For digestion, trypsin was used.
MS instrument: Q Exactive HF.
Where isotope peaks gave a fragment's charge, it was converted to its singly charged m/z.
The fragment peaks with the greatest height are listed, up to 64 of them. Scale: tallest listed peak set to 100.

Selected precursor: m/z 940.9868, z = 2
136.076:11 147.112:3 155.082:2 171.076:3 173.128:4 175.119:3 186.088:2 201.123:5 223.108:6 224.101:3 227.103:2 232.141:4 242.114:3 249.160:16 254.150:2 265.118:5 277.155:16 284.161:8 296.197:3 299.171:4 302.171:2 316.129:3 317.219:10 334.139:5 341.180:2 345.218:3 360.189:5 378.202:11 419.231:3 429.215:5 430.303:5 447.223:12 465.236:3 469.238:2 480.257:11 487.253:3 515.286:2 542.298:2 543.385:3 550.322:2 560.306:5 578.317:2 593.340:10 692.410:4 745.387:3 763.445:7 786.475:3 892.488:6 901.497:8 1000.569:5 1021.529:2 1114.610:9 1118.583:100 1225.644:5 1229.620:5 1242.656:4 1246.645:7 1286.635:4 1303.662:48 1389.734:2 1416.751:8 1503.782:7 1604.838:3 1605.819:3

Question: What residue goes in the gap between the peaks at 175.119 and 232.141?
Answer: The distance between the peaks is 57.022, which fits the residue mass of glycine (G), 57.021.

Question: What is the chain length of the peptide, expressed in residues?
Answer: A total of 17 residues.

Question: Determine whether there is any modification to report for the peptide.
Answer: No, there is none to report.

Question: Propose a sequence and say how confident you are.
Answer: IYTSLGQPEEAVLTFGR - 99%

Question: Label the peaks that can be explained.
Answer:
136.08,imm Y
173.13,internal-SL-CO
175.12,y1
186.09,internal-GQ
201.12,internal-SL
227.10,internal-PE
232.14,y2
249.16,a2
265.12,internal-YT
277.16,b2
284.16,internal-TSL-H2O
299.17,internal-LGQ
302.17,internal-TSL
360.19,b3-H2O
378.20,b3
419.23,internal-LTFG
447.22,b4-H2O
465.24,b4
480.26,y4
550.32,a5
560.31,b5-H2O
578.32,b5
593.34,y5
692.41,y6
745.39,b7-H2O
763.45,y7
892.49,y8
1021.53,y9
1118.58,y10
1229.62,y11-NH3
1246.65,y11
1286.64,y12-NH3
1303.66,y12
1416.75,y13
1503.78,y14
1604.84,y15

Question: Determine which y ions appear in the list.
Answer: y1, y2, y4, y5, y6, y7, y8, y9, y10, y11, y12, y13, y14 and y15.

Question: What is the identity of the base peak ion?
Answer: mz=1118.583; ion=y10; description=the last 10 residues (PEEAVLTFGR), charge 1+

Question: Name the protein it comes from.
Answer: J domain-containing protein (VDGE_06456, A0A444S2A0), residues 153 to 169; the same sequence is also encoded elsewhere (other genes: 1).